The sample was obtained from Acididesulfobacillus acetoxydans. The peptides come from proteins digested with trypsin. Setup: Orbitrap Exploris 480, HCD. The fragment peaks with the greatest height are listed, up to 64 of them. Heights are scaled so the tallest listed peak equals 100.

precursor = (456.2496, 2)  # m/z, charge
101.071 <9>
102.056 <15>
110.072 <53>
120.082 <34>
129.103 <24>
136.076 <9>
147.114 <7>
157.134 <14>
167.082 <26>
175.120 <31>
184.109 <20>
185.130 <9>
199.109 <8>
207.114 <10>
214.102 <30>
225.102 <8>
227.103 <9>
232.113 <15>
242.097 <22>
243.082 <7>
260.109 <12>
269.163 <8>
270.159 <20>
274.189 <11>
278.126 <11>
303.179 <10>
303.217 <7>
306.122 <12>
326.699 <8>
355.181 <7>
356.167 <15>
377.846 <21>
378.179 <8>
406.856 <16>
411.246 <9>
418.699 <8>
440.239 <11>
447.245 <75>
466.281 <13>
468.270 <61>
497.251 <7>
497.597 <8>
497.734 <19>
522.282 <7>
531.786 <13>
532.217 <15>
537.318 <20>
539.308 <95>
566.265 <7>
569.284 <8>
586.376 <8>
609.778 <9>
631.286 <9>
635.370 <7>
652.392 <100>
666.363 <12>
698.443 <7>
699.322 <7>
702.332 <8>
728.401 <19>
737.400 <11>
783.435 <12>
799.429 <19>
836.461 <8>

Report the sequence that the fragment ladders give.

The precursor at m/z 456.2496, charge 2+, has a neutral mass of 910.485 Da.

For the y series, read from the C-terminus and start from water plus a proton (19.018):
y1 175.120: +156.102 = R
y2 274.189: +99.069 = V
y3 411.246: +137.057 = H
y4 468.270: +57.024 = G
y5 539.308: +71.038 = A
y6 652.392: +113.084 = L/I
y7 783.435: +131.043 = M
Remaining mass between the last y ion and MH+: 128.06 = Q

Sequence matched: QMLAGHVR (theoretical mass 910.481 Da). These steps cannot tell L from I.

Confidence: 99%
What each peak is: 175.120 -> y_1, 274.189 -> y_2, 411.246 -> y_3, 468.270 -> y_4, 539.308 -> y_5, 270.159 -> y_5²⁺, 652.392 -> y_6, 326.699 -> y_6²⁺, 783.435 -> y_7, 260.109 -> b_2, 522.282 -> y_5-NH3, 635.370 -> y_6-NH3, 242.097 -> b_2-H2O, 243.082 -> b_2-NH3, 355.181 -> b_3-H2O, 356.167 -> b_3-NH3, 101.071 -> a_1, 232.113 -> a_2, 447.245 -> precursor-H2O²⁺, 157.134 -> int LA-CO, 185.130 -> int LA, 110.072 -> imm(H)